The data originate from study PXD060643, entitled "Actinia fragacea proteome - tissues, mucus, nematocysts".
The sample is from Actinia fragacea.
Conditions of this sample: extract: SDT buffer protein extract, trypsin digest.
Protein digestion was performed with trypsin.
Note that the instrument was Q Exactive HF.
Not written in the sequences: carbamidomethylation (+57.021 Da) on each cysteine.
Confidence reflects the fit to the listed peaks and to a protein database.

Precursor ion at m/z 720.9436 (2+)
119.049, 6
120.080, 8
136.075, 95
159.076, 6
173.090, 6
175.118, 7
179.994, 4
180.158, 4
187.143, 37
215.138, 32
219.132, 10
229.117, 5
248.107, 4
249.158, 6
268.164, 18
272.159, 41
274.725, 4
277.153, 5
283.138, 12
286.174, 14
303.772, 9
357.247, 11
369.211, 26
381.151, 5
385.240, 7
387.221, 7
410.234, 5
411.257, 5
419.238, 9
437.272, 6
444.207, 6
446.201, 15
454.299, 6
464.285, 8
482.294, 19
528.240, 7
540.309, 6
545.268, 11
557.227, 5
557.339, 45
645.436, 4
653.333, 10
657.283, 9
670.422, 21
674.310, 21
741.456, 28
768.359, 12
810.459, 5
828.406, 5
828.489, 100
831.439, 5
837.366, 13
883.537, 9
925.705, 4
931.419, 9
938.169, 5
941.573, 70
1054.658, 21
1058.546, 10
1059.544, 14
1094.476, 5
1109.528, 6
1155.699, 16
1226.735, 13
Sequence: TLATLLSAIPLTAR 99%
Chemical formula: C65H117N17O19
Precursor mass error: +1.0 ppm
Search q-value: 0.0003
From protein: Ribose-phosphate pyrophosphokinase 4-like (LOC116308110, A0A6P8J9A0)
Residues: 146-159
Order taken from the database: T1-L2, P10-A13
Assigned peaks: y8 = 828.489; y9 = 941.573; y5 = 557.339; internal LSA = 272.159; a2 = 187.143; b2 = 215.138; y7 = 741.456; b4-H2O = 369.211; y6 = 670.422; y10 = 1054.658; b5-H2O = 482.294; b3-H2O = 268.164; y11 = 1155.699; b3 = 286.174; y12 = 1226.735; b4 = 387.221; y1 = 175.118; internal LLSA = 385.240; y5-NH3 = 540.309; internal SA = 159.076; internal AT = 173.090
Another precursor seems to contribute: ADQAM[Oxidation]YEELYYDFSPFR, 3+, precursor 720.98. Ions: y3 = 419.238; y5 = 653.333; y6 = 768.359; y7 = 931.419